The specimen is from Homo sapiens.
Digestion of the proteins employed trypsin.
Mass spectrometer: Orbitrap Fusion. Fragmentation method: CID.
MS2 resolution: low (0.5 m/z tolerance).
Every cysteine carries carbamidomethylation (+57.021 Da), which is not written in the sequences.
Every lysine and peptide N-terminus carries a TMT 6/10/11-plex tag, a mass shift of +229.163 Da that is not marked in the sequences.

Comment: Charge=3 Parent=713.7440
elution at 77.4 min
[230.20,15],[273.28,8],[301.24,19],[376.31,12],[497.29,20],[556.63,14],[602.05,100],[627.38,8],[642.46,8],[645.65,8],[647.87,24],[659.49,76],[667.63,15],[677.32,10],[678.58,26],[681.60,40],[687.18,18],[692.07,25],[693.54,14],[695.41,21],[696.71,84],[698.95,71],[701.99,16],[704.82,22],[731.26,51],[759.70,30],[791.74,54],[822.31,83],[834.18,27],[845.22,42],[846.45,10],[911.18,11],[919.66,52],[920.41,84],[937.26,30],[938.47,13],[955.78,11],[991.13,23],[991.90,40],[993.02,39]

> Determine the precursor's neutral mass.
From (m/z − 1.00728) × 3 we get 2138.210 Da.

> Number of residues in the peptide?
The peptide has 16 residues.

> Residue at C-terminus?
It is lysine (K).

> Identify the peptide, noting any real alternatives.
APVPLDDSNRPASLTK (prob. 0.99)

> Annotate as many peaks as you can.
301.24	b1
376.31	y1
497.29	b3
602.05	y9^2
647.87	b10^2
659.49	y10^2
677.32	y4
687.18	b11-18^2
696.71	b11^2
822.31	b6 or y13^2
845.22	y6
920.41	y15^2
937.26	b7